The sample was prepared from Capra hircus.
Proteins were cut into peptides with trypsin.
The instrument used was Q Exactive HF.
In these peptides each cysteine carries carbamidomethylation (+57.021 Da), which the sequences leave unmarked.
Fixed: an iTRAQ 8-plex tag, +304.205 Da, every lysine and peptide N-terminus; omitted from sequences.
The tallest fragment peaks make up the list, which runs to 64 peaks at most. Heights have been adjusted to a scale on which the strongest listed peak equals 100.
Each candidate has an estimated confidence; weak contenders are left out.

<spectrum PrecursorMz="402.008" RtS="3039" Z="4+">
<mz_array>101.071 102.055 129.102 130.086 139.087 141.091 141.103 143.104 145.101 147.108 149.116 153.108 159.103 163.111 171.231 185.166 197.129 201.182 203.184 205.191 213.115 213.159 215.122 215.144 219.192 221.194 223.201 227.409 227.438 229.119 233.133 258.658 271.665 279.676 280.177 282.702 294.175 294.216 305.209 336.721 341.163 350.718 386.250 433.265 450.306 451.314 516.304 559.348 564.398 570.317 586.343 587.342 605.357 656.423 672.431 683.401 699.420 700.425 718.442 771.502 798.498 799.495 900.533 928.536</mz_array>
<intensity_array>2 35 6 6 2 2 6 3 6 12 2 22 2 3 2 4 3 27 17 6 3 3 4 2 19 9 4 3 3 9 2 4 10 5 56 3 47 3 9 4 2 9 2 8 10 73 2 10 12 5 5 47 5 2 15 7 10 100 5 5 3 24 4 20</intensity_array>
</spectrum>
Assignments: -
Match: unidentified
Precursor neutral mass: 1604.003 Da